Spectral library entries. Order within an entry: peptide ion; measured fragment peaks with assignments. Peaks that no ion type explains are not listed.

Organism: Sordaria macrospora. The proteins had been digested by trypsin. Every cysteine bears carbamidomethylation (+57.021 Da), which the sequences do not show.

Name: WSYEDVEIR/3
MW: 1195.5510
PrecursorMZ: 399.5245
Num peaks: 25
84.045 15 E-H2O immonium
86.097 7 L/I immonium
88.040 16 D immonium
102.055 23 E immonium
136.075 27 Y immonium
158.092 11 y1-NH3
175.119 41 y1
200.121 4 y3-H2O²⁺
223.107 11 int(SY-CO)
246.123 4 a2
251.104 8 int(SY)
256.108 9 b2-H2O
271.176 5 y2-NH3
274.119 12 b2
288.203 77 y2
293.112 8 int(YE)
390.128 3 int(YED-H2O)
408.140 18 int(YED)
417.245 100 y3
419.170 15 b3-H2O
495.170 7 int(SYED)
516.313 13 y4
566.226 6 b4
631.338 9 y5
681.255 9 b5
Reliability: high, 99%

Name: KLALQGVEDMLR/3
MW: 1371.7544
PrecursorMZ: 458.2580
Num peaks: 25
101.070 9 Q immonium
102.055 7 E immonium
104.053 4 M immonium
175.119 19 y1
185.127 4 int(LA)
242.151 2 int(LQ)
271.176 5 y2-NH3
277.687 7 b5²⁺
288.203 12 y2
313.222 7 b3
370.206 4 int(ALQG)
398.311 5 a4
419.243 34 y3
426.308 17 b4
534.270 41 y4
554.366 2 b5
593.375 5 b6-H2O
594.359 8 b6-NH3
611.388 39 b6
645.300 19 y5-H2O
646.291 3 y5-NH3
663.313 100 y5
710.456 7 b7
762.375 6 y6
819.403 27 y7
Reliability: high, 99%

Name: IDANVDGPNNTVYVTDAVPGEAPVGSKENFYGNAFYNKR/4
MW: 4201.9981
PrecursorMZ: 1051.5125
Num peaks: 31
355.161 4 int(PGEA)
400.183 2 int(DANV)
414.198 2 b4
479.213 2 int(YVTD)
513.266 4 b5
628.293 3 b6
969.486 3 y8
1093.491 3 b11-H2O
1111.503 3 b11
1132.545 3 y9
1173.083 20 y21²⁺
1192.559 4 y33³⁺
1193.549 5 b12-NH3
1210.570 11 b12
1222.596 2 y22²⁺
1356.615 3 b13-NH3
1373.641 5 b13
1393.653 1 y11
1472.686 2 b14
1794.890 3 y15
1973.927 2 y17-NH3
1990.982 22 y17
2062.012 9 y18
2191.034 2 y19
2248.084 4 y20
2328.105 8 y21-NH3
2345.133 100 y21
2515.240 4 y23
2630.272 2 y24
2830.382 2 y26
2993.433 4 y27
Reliability: high, 99%

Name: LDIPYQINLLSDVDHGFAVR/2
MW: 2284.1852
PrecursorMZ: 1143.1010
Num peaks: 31
175.119 9 y1
229.118 6 b2
233.129 13 int(PY-CO)
261.124 11 int(PY)
345.224 7 y3
389.182 56 int(PYQ)
502.266 21 int(IPYQ)
549.315 16 y5
616.309 11 int(PYQIN)
686.374 70 y6
712.363 8 b6-H2O
729.391 14 int(PYQINL)
730.378 17 b6
801.401 15 y7
825.450 5 b7-H2O
900.468 27 y8
957.505 5 b8
963.986 8 y17-NH3²⁺
972.502 34 y17²⁺
1015.496 19 y9
1029.043 11 y18²⁺
1070.591 7 b9
1102.524 77 y10
1215.614 69 y11
1328.701 31 y12
1424.735 5 y13-H2O
1425.710 8 y13-NH3
1442.740 100 y13
1555.827 52 y14
1666.852 6 y15-NH3
1683.879 16 y15
Reliability: high, 99%

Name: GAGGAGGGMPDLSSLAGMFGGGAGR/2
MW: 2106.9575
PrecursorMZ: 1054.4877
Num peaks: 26
175.119 2 y1
232.142 2 y2
243.108 2 b4
286.151 2 y3-NH3
314.146 2 b5
417.222 2 y5
457.214 2 y6-NH3
467.199 6 b8-H2O
474.241 7 y6
485.213 2 b8
598.240 23 b9-H2O
616.250 4 b9
621.309 11 y7
746.866 3 y16²⁺
752.347 3 y8
809.370 16 y9
880.408 17 y10
993.496 6 y11
1080.524 12 y12
1167.558 23 y13
1280.638 14 y14
1395.683 4 y15
1492.715 100 y16
1623.763 4 y17
1737.809 4 y19
1794.831 7 y20
Reliability: high, 99%

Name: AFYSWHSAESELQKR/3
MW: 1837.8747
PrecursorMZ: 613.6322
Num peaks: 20
136.075 56 Y immonium
159.091 14 W immonium
175.119 19 y1
191.117 100 a2
219.113 33 b2
225.098 10 int(HS)
303.213 18 y2
324.143 10 int(WH)
411.176 8 int(SWH)
544.357 19 y4
574.238 9 int(YSWH)
584.295 10 y10-NH3²⁺
760.429 36 y6
810.883 16 y13²⁺
889.464 20 y7
960.505 43 y8
1029.515 6 y9-H2O
1047.542 95 y9
1184.593 67 y10
1603.750 8 y13-NH3
Reliability: high, 99%